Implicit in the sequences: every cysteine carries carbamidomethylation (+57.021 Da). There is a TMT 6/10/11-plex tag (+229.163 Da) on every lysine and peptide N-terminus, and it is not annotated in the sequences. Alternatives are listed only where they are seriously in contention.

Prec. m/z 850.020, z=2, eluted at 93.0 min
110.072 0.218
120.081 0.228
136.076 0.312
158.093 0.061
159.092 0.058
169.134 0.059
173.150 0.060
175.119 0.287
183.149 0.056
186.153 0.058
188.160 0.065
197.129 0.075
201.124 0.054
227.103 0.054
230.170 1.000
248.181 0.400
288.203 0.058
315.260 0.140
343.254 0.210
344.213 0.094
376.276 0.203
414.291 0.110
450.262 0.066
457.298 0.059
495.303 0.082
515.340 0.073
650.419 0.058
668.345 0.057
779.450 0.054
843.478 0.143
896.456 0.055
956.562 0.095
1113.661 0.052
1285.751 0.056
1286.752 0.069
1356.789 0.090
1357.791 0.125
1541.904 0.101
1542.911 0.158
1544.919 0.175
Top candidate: LATAGAELLLQTLR
Confidence: 99%
Mods: only the fixed ones
Molecular formula: C73[13C]4H136N19[15N]O22
Theoretical neutral mass: 1698.0243 Da
Matched intensity: 47%
Cleavages seen: 8 of 13
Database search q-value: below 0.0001
Protein match: Methionyl-tRNA formyltransferase (fmt, Q31LC9)
Species: Synechococcus elongatus
Neutral mass: 1698.025 Da
Ions assigned: y1 +R = 175.119; y2 +L = 288.203; y10 = 1113.661; y12 +TA = 1285.751; y13 +A = 1356.789; b1 +L = 343.254; b2 +A = 414.291; b3 +T = 515.340; b7 = 843.478; b8 +L = 956.562; y1-NH3 = 158.093; a1 = 315.260; intact tag = 230.170; y12 isotope = 1286.752; y13 isotope = 1357.791

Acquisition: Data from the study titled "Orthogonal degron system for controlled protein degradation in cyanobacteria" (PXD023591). This sample is of Synechococcus elongatus PCC 7942 = FACHB-805 origin. Sample conditions: strain: PCC 7942; method: TMT labelling, nanoLC-MS/MS Q Exactive HF-X, HCD DDA; mixed conditions: uninduced, 2 h induced, 4 h induced degron system (3 replicates each). For digestion, trypsin was used.